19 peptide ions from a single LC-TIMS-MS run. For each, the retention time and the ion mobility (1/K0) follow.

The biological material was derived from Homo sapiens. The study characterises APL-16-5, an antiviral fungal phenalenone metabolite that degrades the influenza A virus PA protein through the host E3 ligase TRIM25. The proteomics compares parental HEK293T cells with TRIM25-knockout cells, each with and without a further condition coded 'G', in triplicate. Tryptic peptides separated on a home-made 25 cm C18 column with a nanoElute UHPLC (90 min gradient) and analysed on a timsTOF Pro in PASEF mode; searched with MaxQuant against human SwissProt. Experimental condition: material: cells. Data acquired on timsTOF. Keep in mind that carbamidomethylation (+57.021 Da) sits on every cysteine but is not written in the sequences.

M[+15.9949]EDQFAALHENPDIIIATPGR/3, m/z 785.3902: 58.3 min, 1/K0 0.941
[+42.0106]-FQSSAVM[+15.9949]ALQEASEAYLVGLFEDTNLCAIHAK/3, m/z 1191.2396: 87.6 min, 1/K0 1.354
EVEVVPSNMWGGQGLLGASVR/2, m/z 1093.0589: 76.1 min, 1/K0 1.230
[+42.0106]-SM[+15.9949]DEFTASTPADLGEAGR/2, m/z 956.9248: 31.0 min, 1/K0 1.118
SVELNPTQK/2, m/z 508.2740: 15.9 min, 1/K0 0.847
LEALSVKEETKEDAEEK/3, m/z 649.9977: 17.4 min, 1/K0 0.928
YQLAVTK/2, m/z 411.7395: 19.6 min, 1/K0 0.777
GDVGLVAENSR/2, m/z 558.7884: 19.3 min, 1/K0 0.896
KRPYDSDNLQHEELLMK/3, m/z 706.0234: 27.3 min, 1/K0 0.876
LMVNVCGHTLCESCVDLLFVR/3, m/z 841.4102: 75.7 min, 1/K0 0.985
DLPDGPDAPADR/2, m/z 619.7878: 21.5 min, 1/K0 0.905
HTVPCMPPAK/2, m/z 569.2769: 13.5 min, 1/K0 0.885
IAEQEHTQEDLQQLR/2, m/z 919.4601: 22.4 min, 1/K0 1.117
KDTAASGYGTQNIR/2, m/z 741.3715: 10.3 min, 1/K0 0.963
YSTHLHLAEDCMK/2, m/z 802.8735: 21.7 min, 1/K0 1.059
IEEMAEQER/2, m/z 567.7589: 11.2 min, 1/K0 0.894
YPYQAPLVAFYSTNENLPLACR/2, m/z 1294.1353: 80.2 min, 1/K0 1.321
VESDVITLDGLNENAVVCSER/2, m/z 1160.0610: 62.0 min, 1/K0 1.253
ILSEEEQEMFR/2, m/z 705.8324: 42.2 min, 1/K0 0.980